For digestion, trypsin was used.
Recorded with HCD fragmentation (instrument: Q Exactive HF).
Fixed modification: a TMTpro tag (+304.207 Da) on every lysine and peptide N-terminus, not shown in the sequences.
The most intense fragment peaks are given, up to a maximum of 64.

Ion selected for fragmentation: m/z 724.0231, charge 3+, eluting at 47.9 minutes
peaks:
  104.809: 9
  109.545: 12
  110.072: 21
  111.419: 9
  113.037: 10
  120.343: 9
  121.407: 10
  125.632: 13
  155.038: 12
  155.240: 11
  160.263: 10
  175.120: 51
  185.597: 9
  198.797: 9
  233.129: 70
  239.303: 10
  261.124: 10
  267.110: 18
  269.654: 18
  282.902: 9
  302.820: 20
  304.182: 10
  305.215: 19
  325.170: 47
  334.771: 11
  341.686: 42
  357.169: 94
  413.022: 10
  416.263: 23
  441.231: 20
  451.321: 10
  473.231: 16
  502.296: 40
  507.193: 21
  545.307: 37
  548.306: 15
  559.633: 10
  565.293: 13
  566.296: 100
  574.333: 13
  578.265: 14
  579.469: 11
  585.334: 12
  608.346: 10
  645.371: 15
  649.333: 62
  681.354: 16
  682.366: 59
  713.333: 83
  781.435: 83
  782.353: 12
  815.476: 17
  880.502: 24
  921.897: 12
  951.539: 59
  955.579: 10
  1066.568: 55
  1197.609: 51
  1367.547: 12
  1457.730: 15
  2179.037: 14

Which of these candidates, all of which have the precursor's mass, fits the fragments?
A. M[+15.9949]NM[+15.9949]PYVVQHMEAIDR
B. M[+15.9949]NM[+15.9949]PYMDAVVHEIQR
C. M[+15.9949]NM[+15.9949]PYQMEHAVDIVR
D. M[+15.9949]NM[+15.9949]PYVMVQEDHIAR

It's B: M[+15.9949]NM[+15.9949]PYMDAVVHEIQR.

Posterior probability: 99%
Fragment assignments: y1+ (175.12); y3+ (416.26); y4+ (545.31); y5+ (682.37); y5++ (341.69); y6+ (781.44); y7+ (880.50); y8+ (951.54); y9+ (1066.57); y10+ (1197.61); y12+ (1457.73); b2+ (566.30); b3+ (713.33); b2-CH4SO+ (502.30); b3-CH4SO+ (649.33); PY-CO internal (233.13); PY internal (261.12); HE internal (267.11); PYMD internal (507.19); imm. H (110.07); intact tag (305.22)